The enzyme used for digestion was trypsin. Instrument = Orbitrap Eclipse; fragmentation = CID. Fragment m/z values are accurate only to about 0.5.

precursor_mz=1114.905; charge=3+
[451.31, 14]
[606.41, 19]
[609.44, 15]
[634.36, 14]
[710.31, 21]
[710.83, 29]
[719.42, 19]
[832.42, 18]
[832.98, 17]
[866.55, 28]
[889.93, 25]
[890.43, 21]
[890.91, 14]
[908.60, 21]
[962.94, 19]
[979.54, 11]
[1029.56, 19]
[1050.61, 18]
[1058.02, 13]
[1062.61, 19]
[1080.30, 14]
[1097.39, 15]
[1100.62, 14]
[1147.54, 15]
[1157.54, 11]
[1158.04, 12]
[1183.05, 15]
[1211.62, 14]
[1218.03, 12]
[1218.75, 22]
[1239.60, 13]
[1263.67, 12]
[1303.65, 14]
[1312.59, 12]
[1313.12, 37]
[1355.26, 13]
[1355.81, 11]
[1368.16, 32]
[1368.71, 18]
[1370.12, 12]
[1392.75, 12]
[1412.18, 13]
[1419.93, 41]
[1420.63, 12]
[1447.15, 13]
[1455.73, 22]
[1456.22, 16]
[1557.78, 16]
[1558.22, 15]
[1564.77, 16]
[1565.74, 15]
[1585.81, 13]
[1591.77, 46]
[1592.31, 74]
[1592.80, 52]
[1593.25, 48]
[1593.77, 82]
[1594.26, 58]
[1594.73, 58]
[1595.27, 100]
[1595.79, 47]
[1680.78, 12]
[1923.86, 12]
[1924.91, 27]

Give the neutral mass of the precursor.
3341.693 Da. Working: subtract the proton mass 1.00728 from the m/z, then multiply by 3.

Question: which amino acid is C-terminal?
K, that is, lysine.

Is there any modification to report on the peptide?
Yes. Reportable: a TMTpro tag on the N-terminus and a TMTpro tag on K26.

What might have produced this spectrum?
[+304.2071]-EATIFYTVYGDDEDRAAAAAGLESAK[+304.2071]
Confidence: very strong, 99%

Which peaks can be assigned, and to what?
| m/z | ion |
|---|---|
| 451.31 | y_1 |
| 609.44 | y_3 |
| 908.60 | y_6 |
| 979.54 | y_7 |
| 1050.61 | y_8 |
| 1263.67 | y_11 |
| 1419.93 | y_12 |
| 832.42 | y_14^2 |
| 889.93 | y_15^2 |
| 1158.04 | y_20^2 |
| 1239.60 | y_21^2 |
| 1313.12 | y_22^2 |
| 606.41 | b_3 |
| 719.42 | b_4 |
| 866.55 | b_5 |
| 1029.56 | b_6 |
| 1392.75 | b_9 |
| 1564.77 | b_11 |
| 1923.86 | b_14 |
| 962.94 | b_14^2 |
| 1147.54 | b_18^2 |
| 1183.05 | b_19^2 |
| 1218.03 | b_20^2 |
| 1211.62 | b_8-18 |
| 1565.74 | b_11+i |